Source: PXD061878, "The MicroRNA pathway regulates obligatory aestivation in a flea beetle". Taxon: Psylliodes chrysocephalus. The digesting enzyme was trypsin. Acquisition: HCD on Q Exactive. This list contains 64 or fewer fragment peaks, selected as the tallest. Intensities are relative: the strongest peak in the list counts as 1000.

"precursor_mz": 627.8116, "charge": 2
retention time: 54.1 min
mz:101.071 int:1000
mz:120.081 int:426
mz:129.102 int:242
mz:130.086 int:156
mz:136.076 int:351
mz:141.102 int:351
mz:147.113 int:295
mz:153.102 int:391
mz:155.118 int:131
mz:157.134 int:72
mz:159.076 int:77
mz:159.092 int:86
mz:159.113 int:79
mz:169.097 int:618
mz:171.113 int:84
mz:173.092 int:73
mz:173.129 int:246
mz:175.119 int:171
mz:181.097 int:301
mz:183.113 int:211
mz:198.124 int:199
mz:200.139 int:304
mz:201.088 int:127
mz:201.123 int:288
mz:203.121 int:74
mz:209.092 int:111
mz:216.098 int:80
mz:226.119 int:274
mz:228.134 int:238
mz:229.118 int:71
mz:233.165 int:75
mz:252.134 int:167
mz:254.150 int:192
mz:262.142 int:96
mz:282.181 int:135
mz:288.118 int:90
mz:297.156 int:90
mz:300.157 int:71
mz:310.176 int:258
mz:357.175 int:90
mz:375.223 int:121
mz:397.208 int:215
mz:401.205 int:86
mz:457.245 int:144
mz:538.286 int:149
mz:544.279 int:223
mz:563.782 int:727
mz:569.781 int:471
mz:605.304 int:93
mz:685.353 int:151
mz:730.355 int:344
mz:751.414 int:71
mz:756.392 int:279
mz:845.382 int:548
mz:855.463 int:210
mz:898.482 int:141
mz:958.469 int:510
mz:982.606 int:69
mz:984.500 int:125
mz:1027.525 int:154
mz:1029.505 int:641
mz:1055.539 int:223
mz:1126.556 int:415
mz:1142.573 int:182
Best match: [Carbamidomethyl]-APAIDWSFYK [80%]
Measured neutral mass: 1253.609 Da
Ion assignments:
a1: 101.071
immonium F: 120.081
y1-18: 129.102
y1-17: 130.086
immonium Y: 136.076
internal-PA-28: 141.102
y1: 147.113
immonium W: 159.092
internal-PA: 169.097
a2: 198.124
internal-ID-28: 201.123
b2: 226.119
internal-ID: 229.118
internal-PAI: 282.181
b3: 297.156
internal-AID: 300.157
y2: 310.176
internal-PAID: 397.208
y3: 457.245
y4: 544.279
y9(2+): 563.782
y5: 730.355
y6: 845.382
y7: 958.469
y8: 1029.505
y9: 1126.556